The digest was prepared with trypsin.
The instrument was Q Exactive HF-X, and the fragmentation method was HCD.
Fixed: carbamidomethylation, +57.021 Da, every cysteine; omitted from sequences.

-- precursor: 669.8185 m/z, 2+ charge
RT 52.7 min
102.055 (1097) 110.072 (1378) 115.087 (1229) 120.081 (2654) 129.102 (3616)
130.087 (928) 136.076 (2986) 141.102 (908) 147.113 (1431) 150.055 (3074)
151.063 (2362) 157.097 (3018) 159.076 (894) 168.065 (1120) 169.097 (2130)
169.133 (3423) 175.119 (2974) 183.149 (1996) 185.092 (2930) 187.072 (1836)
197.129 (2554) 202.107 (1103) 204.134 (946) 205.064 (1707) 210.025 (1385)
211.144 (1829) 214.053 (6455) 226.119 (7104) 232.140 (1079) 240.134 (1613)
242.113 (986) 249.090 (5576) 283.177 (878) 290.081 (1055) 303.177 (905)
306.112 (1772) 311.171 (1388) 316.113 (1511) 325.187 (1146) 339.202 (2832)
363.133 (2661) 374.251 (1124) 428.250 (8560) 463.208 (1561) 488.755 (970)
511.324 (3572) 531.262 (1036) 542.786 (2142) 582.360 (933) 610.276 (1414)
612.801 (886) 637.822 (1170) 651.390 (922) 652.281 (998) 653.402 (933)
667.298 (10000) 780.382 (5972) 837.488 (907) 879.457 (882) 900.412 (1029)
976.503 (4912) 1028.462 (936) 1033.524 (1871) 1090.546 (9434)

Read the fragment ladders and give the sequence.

For the precursor at m/z 669.8185 in charge state 2+, the neutral mass is 1337.622 Da.

y series, C-terminal residue first, counted from water plus a proton (19.018):
y1 175.119: +156.101 = R
y2 232.140: +57.021 = G
y3 303.177: +71.037 = A
y4 463.208: +160.031 = C(+57.02)
y5 610.276: +147.068 = F
y6 667.298: +57.022 = G
y7 780.382: +113.084 = L/I
y8 879.457: +99.075 = V
y9 976.503: +97.046 = P
y10 1033.524: +57.021 = G
y11 1090.546: +57.022 = G
Last y -> MH+ (whole peptide): 248.08 = possibly M(+15.99) + T

b series, reading in from the N-terminus, initial value a proton (1.007):
b2 249.090: +248.083 = possibly M(+15.99) + T
b3 306.112: +57.022 = G
b4 363.133: +57.021 = G

These steps get as far as [gap 248.083]GGPVLGFCAGR, leaving the gaps open. Each L may be isoleucine.

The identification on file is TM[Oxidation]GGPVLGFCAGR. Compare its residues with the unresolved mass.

248.083: TM[Oxidation], 248.083 by calculation
Total: 1337.622 Da calculated, 1337.622 Da from the precursor.

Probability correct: 99%
Marked peaks: y1 = 175.119, y2 = 232.140, y3 = 303.177, y4 = 463.208, y5 = 610.276, y6 = 667.298, y7 = 780.382, y8 = 879.457, y9 = 976.503, y9++ = 488.755, y10 = 1033.524, y11 = 1090.546, b2 = 249.090, b3 = 306.112, b4 = 363.133, b2-CH4SO = 185.092, b3-CH4SO = 242.113, precursor-CH4SO++ = 637.822, GGPV internal = 311.171, imm. F = 120.081